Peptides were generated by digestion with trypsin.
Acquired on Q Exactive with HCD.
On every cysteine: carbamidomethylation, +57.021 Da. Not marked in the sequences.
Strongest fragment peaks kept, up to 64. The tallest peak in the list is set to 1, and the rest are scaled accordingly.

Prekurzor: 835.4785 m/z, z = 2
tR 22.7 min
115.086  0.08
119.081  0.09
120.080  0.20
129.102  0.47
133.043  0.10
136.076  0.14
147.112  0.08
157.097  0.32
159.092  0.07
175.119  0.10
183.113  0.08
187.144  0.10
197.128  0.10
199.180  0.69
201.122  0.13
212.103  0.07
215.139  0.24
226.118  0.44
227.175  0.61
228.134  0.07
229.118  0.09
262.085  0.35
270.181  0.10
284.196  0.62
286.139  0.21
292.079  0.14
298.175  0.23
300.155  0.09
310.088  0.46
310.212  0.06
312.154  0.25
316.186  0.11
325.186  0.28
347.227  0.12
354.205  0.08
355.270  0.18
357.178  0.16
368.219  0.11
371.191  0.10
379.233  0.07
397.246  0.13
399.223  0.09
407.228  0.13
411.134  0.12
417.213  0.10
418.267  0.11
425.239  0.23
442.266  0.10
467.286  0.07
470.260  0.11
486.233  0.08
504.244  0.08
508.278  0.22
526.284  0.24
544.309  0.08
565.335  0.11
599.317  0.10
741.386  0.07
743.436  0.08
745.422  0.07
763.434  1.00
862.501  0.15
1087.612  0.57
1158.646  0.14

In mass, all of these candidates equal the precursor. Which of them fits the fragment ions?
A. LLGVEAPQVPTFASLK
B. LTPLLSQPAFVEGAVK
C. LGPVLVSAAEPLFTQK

Option: A; peptide: LLGVEAPQVPTFASLK.

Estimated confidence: 99%
Fragment assignments:
120.08 Imm-F
129.10 y1-18
147.11 y1
199.18 a2
227.18 b2
270.18 int LGV
284.20 b3
286.14 int GVE
298.18 int VPT
300.16 int VEA
325.19 int PQV
347.23 y3
357.18 int GVEA
399.22 int LGVE
417.21 int PTFA
418.27 y4
504.24 int PTFAS
544.31 y10^2
565.34 y5
745.42 y7-18
763.43 y7
862.50 y8
1087.61 y10
1158.65 y11